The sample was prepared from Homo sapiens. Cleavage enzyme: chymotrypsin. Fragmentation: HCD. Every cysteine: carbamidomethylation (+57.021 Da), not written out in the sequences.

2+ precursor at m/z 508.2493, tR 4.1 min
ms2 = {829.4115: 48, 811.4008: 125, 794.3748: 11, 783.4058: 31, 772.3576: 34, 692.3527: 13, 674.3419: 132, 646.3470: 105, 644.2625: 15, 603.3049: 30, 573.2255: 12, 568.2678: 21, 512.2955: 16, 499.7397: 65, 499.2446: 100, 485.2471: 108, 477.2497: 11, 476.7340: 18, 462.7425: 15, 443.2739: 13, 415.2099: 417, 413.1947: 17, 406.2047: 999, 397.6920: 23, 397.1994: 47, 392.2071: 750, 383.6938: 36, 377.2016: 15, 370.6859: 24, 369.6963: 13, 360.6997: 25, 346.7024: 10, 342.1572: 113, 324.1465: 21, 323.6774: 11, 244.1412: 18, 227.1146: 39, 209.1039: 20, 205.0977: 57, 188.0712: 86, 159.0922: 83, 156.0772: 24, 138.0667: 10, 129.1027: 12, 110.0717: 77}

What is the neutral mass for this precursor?
1014.484 Da, which is the difference m/z − 1.00728 multiplied by 2.

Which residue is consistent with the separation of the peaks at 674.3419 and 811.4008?
They sit 137.0589 apart, and that matches histidine (H) (residue mass 137.0589).

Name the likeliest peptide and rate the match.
{"SRKACAHW": "99%"}

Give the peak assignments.
205.10: y1; 342.16: y2; 413.19: y3; 573.23: y4; 644.26: y5; 772.36: y6; 244.14: b2; 443.27: b4; 603.30: b5; 674.34: b6; 811.40: b7; 406.20: b7++; 324.15: y2-H2O; 227.11: b2-NH3; 794.37: b7-NH3; 397.20: b7-H2O++; 397.69: b7-NH3++; 646.35: a6; 783.41: a7; 499.24: p-H2O++; 499.74: p-NH3++; 209.10: internal-AH; 110.07: immonium H; 159.09: immonium W

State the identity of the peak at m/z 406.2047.
m/z: 406.2047 | Ion: b7++ | Description: the first 7 residues (SRKACAH), charge 2+

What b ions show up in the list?
b2, b4, b5, b6 and b7.

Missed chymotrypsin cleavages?
Zero.